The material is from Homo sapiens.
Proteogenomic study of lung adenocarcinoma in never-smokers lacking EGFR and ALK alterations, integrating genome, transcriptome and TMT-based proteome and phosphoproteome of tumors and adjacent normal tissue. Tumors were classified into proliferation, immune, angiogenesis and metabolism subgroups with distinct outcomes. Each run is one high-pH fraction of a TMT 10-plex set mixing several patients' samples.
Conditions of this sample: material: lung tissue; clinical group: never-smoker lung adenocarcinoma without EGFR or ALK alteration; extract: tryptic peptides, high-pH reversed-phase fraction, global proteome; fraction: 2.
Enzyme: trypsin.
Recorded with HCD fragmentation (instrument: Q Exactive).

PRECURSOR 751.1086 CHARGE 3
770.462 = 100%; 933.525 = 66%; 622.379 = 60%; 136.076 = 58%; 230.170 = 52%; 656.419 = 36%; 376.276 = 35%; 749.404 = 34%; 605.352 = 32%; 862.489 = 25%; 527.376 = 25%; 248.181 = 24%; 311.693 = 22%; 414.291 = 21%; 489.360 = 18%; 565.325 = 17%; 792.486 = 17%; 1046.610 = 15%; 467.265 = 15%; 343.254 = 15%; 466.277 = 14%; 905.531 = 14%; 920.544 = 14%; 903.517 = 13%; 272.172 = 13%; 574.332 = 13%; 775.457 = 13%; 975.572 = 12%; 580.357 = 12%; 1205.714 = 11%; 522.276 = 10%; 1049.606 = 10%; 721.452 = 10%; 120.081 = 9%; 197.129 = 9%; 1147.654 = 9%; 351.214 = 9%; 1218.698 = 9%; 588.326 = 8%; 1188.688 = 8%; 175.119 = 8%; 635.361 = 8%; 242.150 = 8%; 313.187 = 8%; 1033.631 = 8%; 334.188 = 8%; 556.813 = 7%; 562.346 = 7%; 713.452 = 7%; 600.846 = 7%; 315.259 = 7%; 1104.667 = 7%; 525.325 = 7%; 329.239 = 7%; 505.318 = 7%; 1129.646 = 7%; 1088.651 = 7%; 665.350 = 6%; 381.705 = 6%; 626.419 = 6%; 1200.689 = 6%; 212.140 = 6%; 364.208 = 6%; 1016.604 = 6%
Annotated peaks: b5 (770.46); b6 (933.53); y5 (622.38); Imm-Y (136.08); intact tag (230.17); b4 (656.42); y5-NH3 (605.35); b3 (527.38); y5(2+) (311.69); b2 (414.29); y7 (792.49); b7 (1046.61); b1 (343.25); a6 (905.53); y8 (920.54); y8-NH3 (903.52); y2 (272.17); y7-NH3 (775.46); y11 (1205.71); y6 (721.45); int VP (197.13); b8 (1147.65); int PPR (351.21); b9 (1218.70); y11-NH3 (1188.69); y1 (175.12); int LQ (242.15); int ALQ (313.19); y9 (1033.63); a1 (315.26); y10 (1104.67); y4 (525.33); b8-H2O (1129.65); b9-H2O (1200.69); y9-NH3 (1016.60)
Top hit: [TMT6plex]-LALENYITALQAVPPRPR, very high
Modifications: a TMT 6/10/11-plex tag on the N-terminus; Monoisotopic mass: 2250.3051 Da; Matched intensity: 67%; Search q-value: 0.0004; Protein match: Amyloid-beta precursor protein (APP, P05067); Protein positions: 471-488; Species: Homo sapiens; Order not fixed by the main ion series: P15-R16